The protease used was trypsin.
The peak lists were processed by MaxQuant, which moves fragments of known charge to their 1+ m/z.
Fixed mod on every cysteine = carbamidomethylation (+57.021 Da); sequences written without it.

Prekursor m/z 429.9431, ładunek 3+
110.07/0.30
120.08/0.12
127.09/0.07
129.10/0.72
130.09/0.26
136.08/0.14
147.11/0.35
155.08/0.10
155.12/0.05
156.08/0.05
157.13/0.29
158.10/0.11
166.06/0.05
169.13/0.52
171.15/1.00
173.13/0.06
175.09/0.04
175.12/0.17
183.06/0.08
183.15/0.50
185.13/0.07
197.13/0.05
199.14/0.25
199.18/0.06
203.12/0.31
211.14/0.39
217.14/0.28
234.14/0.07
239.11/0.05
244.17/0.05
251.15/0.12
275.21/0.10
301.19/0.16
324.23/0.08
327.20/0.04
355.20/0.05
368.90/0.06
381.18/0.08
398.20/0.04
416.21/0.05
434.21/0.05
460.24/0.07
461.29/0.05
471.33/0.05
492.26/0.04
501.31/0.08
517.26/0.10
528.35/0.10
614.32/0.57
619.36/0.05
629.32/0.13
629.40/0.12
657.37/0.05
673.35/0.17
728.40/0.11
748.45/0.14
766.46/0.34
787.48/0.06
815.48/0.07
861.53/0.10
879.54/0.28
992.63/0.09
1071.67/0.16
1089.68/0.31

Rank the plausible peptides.
VVPIIHTGPVKK
Estimated probability: 0.99
Alternatives: nothing close

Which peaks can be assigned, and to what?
{"147.11": "y1 +K", "275.21": "y2 +K", "471.33": "y4 +PV", "528.35": "y5 +G", "629.40": "y6 +T", "766.46": "y7 +H", "879.54": "y8 +I", "992.63": "y9 +I", "1089.68": "y10 +P", "199.14": "b2 +VV", "129.10": "y1-H2O", "130.09": "y1-NH3", "748.45": "y7-H2O", "861.53": "y8-H2O", "1071.67": "y10-H2O", "171.15": "a2", "324.23": "int(PII)", "355.20": "int(TGPV)", "619.36": "int(PIIHTG)", "110.07": "imm H"}

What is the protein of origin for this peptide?
Heat shock protein (SFRICE022535.2, A0A2H1WH29, Spodoptera frugiperda), residues 157 to 168 (shared; other genes: 2).